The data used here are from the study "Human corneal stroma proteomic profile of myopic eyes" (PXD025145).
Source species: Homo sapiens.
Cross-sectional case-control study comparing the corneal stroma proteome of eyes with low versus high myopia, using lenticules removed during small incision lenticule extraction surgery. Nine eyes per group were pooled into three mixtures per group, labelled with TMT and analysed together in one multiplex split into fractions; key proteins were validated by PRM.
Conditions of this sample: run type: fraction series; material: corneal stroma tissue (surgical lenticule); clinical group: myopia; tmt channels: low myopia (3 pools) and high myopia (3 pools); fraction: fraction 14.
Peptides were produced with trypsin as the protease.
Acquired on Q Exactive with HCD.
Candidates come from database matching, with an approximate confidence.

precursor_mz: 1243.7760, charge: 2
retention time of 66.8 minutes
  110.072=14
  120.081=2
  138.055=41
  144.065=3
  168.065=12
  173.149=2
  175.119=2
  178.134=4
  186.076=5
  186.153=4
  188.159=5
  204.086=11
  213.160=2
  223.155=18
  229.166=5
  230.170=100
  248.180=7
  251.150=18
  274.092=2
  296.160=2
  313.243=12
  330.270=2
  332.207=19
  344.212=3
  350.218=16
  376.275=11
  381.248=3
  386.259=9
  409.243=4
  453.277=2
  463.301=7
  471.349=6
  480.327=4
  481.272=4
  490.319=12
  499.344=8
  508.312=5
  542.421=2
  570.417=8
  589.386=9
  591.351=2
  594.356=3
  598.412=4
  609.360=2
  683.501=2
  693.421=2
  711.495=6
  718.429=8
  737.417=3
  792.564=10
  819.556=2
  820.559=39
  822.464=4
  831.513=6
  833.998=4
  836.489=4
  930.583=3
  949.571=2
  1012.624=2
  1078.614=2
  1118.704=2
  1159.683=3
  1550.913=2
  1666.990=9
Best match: HIVLK[+229.1629]PPTIVTQVIEVNK[+229.1629]
Assignment confidence: 99%
Error: -1.1 ppm
Taxon: Homo sapiens
Matched peaks: 110.072 -> imm(H), 223.155 -> a(2), 230.170 -> intact tag, 251.150 -> b(2), 296.160 -> PPT internal, 332.207 -> b(3)-H2O, 350.218 -> b(3), 376.275 -> y(1), 409.243 -> PPTI internal, 463.301 -> b(4), 490.319 -> y(2), 508.312 -> PPTIV internal, 570.417 -> VLK[+229.1629] internal, 589.386 -> y(3), 609.360 -> PPTIVT internal, 683.501 -> IVLK[+229.1629] internal, 718.429 -> y(4), 792.564 -> a(5), 820.559 -> b(5), 831.513 -> y(5), 833.998 -> y(13) 2+, 930.583 -> y(6), 1012.624 -> y(14) 2+, 1118.704 -> y(16) 2+, 1159.683 -> y(8), 1666.990 -> y(13)